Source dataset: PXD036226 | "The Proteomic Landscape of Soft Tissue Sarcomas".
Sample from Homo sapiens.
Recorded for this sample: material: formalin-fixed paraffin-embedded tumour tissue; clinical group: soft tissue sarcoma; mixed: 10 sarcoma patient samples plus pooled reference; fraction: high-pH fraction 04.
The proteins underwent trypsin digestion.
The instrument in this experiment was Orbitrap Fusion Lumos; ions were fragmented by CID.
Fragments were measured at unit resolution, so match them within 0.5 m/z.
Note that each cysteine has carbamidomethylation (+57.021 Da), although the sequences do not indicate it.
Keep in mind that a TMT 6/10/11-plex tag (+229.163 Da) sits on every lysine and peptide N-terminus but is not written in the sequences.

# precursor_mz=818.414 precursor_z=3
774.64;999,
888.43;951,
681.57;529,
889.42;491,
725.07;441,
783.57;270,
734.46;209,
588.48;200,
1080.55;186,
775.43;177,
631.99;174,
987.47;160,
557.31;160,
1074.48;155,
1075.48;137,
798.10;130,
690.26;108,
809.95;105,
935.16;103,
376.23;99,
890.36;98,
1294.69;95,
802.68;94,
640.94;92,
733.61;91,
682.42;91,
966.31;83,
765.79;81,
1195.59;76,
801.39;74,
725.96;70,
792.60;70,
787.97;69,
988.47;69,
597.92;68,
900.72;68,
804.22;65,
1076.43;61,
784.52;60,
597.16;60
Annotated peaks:
b10-H2O++	631.99
b10++	640.94
b11-H2O++	681.57
b11++	690.26
b12-H2O++	725.07
b13-H2O++	774.64
b13++	783.57
y7+	888.43
y8+	987.47
y8+ 13C	988.47
y9+	1074.48
ID: GEFLESDSVSVSVPWDDSLR [60%] or something unlisted [40%]
Precursor neutral mass: 2452.220 Da